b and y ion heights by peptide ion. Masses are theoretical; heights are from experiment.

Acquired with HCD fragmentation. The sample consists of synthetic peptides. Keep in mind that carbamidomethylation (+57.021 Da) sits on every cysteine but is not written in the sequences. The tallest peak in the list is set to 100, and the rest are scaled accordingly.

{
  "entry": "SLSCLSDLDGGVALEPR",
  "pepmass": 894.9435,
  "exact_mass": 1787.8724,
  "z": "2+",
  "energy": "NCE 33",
  "ms2": [[175.119, 9, "y1"], [201.123, 31, "b2"], [272.172, 98, "y2"], [288.155, 9, "b3"], [401.214, 26, "y3"], [448.186, 13, "b4"], [514.298, 12, "y4"], [561.270, 7, "b5"], [585.336, 37, "y5"], [648.302, 3, "b6"], [684.404, 7, "y6"], [741.425, 12, "y7"], [763.329, 4, "b7"], [798.447, 69, "y8"], [876.413, 2, "b8"], [913.474, 66, "y9"], [991.440, 2, "b9"], [1026.558, 39, "y10"], [1141.585, 39, "y11"], [1204.551, 1, "b12"], [1228.617, 100, "y12"], [1341.701, 28, "y13"], [1501.732, 7, "y14"], [1588.764, 7, "y15"]]
}

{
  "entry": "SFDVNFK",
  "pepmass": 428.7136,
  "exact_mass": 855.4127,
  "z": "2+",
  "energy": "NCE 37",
  "ms2": [[147.113, 48, "y1"], [235.108, 25, "b2"], [294.181, 100, "y2"], [350.135, 10, "b3"], [408.224, 57, "y3"], [507.293, 29, "y4"], [622.320, 63, "y5"], [769.388, 3, "y6"]]
}

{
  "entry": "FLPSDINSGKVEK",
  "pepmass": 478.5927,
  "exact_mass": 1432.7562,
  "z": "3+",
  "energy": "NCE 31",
  "ms2": [[147.113, 20, "y1"], [261.160, 23, "b2"], [276.155, 9, "y2"], [375.224, 11, "y3"], [381.211, 2, "y7 2+"], [437.753, 8, "y8 2+"], [495.267, 11, "y9 2+"], [503.319, 2, "y4"], [530.277, 3, "b10 2+"], [538.783, 28, "y10 2+"], [560.340, 9, "y5"], [587.309, 100, "y11 2+"], [647.372, 19, "y6"], [673.356, 2, "b6"], [761.415, 44, "y7"], [874.499, 15, "y8"], [989.526, 23, "y9"], [1076.558, 36, "y10"]]
}